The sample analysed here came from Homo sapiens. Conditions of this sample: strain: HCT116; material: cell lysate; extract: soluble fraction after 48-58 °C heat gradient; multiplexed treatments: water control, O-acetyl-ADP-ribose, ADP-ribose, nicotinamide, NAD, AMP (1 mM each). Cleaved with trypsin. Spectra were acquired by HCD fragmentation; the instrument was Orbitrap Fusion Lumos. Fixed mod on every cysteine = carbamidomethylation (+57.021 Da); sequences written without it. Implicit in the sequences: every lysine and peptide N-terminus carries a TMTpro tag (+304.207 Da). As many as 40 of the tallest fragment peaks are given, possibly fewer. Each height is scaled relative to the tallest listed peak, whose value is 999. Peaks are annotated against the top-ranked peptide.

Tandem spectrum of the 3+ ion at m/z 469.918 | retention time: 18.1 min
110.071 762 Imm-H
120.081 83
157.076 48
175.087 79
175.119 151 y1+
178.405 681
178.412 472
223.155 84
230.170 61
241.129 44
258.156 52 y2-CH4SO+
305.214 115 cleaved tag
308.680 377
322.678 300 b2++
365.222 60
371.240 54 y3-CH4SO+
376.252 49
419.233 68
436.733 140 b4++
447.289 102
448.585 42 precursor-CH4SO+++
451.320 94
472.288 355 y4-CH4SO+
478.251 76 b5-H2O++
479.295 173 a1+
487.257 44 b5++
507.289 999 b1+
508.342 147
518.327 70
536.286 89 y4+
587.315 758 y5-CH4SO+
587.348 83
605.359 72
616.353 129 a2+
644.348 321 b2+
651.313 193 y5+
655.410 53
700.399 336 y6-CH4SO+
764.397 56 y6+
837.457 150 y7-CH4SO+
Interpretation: W(ox)HIDTIM(ox)R
Estimated probability: 0.90
Monoisotopic mass: 1406.7301 Da
Explained intensity: 66%
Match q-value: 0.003
Protein match: AP-1 complex subunit gamma-1 (AP1G1, O43747)
Protein's organism: Homo sapiens
Observed mass: 1406.732 Da
Order taken from the database: I6-M7